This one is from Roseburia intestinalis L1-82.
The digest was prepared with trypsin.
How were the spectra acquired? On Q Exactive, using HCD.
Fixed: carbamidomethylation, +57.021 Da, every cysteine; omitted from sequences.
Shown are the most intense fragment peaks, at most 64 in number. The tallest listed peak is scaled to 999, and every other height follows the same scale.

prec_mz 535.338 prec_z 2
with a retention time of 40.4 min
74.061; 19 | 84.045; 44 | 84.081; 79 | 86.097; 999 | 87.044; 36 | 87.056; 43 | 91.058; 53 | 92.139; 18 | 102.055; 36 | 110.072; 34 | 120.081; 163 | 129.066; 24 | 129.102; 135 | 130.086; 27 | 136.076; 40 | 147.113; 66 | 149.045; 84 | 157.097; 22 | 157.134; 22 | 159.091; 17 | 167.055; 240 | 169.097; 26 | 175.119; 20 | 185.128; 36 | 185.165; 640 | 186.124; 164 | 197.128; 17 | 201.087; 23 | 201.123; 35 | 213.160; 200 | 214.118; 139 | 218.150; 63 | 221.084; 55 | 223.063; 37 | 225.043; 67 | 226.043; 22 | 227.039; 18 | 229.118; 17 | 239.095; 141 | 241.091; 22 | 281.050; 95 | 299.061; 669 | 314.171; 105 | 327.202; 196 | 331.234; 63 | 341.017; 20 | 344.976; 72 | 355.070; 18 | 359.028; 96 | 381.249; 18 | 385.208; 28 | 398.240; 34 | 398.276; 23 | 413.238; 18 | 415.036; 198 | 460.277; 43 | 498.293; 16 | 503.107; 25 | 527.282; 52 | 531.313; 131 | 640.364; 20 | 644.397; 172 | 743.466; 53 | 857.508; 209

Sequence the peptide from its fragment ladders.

With m/z 535.338 and charge 2+, the precursor has a neutral mass of 1068.661 Da.

y series from the C-terminal end, starting value H2O + H+ (19.018):
y1 147.113: +128.095 = K
y2 218.150: +71.037 = A
y3 331.234: +113.084 = L/I
y4 460.277: +129.043 = E
y5 531.313: +71.036 = A
y6 644.397: +113.084 = L/I
y7 743.466: +99.069 = V
y8 857.508: +114.042 = N
Between the last y ion and the whole peptide (MH+): 212.16 = a mass that would fit L/I + V

For the b series, read from the N-terminus and start from a proton (1.007):
b2 213.160: +212.153 = a mass that would fit L/I + V
b3 327.202: +114.042 = N

These steps get as far as <gap 212.153>NVLAELAK, leaving the gaps open. L is written for L/I.

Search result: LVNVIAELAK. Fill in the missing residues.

212.153 = LV (calculated 212.152)
Total: 1068.654 Da calculated, 1068.661 Da from the precursor.

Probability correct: 99%
Identified fragments:
imm(E-H2O)	84.045
imm(K-NH3)	84.081
imm(L/I)	86.097
imm(N)	87.056
imm(E)	102.055
y1-H2O	129.102
y1-NH3	130.086
y1	147.113
internal-IA-CO	157.134
internal-IA	185.128
a2	185.165
internal-VN-CO	186.124
internal-AE	201.087
y2-NH3	201.123
b2	213.160
internal-VN	214.118
y2	218.150
internal-IAE	314.171
b3	327.202
y3	331.234
internal-AELA	385.208
internal-NVIA	398.240
internal-VIAE	413.238
y4	460.277
y5	531.313
y6	644.397
y7	743.466
y8	857.508